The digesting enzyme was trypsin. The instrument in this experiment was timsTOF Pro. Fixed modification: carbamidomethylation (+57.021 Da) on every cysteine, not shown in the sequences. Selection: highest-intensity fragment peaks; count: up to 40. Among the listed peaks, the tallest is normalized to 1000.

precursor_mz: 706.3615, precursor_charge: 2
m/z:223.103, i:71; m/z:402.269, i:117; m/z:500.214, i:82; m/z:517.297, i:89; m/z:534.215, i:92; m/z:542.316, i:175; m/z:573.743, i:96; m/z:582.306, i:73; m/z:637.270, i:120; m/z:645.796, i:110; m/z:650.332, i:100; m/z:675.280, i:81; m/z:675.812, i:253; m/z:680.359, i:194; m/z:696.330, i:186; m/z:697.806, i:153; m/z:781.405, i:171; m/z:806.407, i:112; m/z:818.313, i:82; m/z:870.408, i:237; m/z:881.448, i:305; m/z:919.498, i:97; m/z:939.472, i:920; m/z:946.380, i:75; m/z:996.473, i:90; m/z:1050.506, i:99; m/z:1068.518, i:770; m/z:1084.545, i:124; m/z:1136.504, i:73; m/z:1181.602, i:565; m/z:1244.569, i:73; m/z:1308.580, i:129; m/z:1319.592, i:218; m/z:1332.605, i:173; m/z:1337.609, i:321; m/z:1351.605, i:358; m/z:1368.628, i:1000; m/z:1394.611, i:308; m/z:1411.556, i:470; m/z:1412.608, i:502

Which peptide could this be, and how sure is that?
#1 MVIEGTTYDGVVK 99%

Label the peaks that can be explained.
402.27: y4 | 517.30: y5 | 680.36: y6 | 781.41: y7 | 939.47: y9 | 1050.51: y10-H2O | 1068.52: y10 | 1181.60: y11

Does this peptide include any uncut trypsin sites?
It has none.